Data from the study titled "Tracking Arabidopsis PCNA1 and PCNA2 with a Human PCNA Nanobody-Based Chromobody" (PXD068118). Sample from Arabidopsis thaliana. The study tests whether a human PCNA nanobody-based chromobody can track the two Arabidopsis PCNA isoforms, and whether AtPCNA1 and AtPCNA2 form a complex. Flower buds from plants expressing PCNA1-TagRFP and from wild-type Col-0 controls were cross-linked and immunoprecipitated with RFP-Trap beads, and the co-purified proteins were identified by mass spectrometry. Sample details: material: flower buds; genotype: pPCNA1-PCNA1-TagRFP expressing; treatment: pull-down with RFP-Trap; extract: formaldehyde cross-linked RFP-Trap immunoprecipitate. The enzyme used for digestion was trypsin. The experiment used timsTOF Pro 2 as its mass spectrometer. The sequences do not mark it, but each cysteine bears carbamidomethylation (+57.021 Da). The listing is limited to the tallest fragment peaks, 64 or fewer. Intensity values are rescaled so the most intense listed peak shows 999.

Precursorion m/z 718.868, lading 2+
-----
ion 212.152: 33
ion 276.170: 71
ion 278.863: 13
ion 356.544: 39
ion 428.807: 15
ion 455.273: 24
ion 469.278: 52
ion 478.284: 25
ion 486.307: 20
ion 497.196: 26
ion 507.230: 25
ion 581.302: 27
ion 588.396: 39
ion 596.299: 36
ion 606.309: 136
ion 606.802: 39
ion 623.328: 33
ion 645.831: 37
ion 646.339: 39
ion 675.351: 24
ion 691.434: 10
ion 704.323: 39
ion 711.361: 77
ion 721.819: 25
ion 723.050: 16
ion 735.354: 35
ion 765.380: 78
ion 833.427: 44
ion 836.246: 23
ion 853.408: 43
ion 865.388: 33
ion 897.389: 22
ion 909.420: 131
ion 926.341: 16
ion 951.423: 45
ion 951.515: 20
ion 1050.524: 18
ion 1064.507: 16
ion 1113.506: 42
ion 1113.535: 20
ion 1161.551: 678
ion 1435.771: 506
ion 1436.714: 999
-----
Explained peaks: 276.170 b2, 469.278 b4-NH3, 486.307 b4, 507.230 y4, 606.309 y5, 735.354 y6, 951.423 y8, 1064.507 y9, 1161.551 y10, 1436.714 prec
Ranked matches:
#1 FKPLSEEVMSNR [near certain]
Mods: none | Elemental formula: C62H101N17O20S | Share of listed intensity explained: 56% | Bond coverage: 6 of 11 | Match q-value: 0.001 | Order taken from the database: F1-K2, S5-E6, M9-R12